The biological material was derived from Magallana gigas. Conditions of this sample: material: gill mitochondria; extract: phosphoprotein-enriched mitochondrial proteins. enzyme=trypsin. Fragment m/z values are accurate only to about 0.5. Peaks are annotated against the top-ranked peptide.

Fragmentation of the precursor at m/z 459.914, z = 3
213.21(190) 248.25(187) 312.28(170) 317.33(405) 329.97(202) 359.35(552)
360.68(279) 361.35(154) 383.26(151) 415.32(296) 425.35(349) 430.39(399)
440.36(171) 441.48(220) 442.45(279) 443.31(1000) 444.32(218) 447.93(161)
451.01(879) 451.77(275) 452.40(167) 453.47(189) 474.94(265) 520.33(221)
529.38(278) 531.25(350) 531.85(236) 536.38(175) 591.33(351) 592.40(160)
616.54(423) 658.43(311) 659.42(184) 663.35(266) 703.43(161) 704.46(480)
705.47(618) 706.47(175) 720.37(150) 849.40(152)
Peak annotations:
mz,ion
317.33,y3
430.39,y4
529.38,y5
658.43,y6
329.97,y6++
520.33,b4
591.33,b5
720.37,b6
360.68,b6++
849.40,b7
425.35,b7++
474.94,b8++
531.25,b9++
616.54,b11++
248.25,a2
592.40,b5 isotope
Matches:
#1 KFDEAEEVIGIK 99%
Formula: C62H100N14O21 | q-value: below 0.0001 | From protein: Cell cycle control protein 50A (A0A8W8MX25) | Residues: 348-359 | Organism: Magallana gigas | Order taken from the database: K1-E4, G10-I11